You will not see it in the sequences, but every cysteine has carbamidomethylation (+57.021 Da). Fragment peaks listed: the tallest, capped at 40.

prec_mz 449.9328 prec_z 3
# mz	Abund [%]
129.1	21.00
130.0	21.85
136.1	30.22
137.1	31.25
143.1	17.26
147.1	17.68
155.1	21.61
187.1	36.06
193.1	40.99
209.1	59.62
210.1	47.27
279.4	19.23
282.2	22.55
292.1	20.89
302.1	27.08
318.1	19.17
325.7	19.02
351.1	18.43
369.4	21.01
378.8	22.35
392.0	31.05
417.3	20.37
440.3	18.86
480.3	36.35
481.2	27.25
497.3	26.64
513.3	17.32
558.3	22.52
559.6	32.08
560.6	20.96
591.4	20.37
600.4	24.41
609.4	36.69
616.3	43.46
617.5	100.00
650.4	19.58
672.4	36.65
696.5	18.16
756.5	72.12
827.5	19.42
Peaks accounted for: 155.1 = y1 | 318.1 = y2 | 559.6 = y4 | 616.3 = y5 | 440.3 = y7 2+ | 497.3 = y8 2+ | 137.1 = y1-H2O | 136.1 = immonium Y
Potential peptides: {"LNQIR[Label:13C(6)15N(4)]PGLQYK[Label:13C(6)15N(2)]": "99%"}
PTMs: a heavy SILAC label on R5 and a heavy SILAC label on K11 | Monoisotopic mass: 1346.7789 Da | Precursor mass error: -1.8 ppm | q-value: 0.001 | From protein: Spermatid perinuclear RNA-binding protein (STRBP, Q96SI9) | Measured neutral mass: 1346.777 Da

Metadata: The sample derives from Homo sapiens. The study maps the human mitochondrial TOM complex interactome and identifies TRABD as a new interactor. In this dataset, HEK293 cells were treated with TRABD siRNA or non-targeting siRNA, SILAC labelled, and lysates were mixed to measure the effect of TRABD knockdown on the cellular proteome, in four biological replicates with a label switch. Recorded for this sample: strain: HEK293 Flp-In T-REx; material: whole cell lysate; medium: SILAC DMEM high glucose with 10% dialyzed FBS; time: 72 h after siRNA transfection; silac mix: TRABD siRNA versus non-targeting siRNA. The enzyme used for digestion was trypsin. Acquired on Orbitrap Ascend with HCD. Fragments were measured at unit resolution, so match them within 0.5 m/z.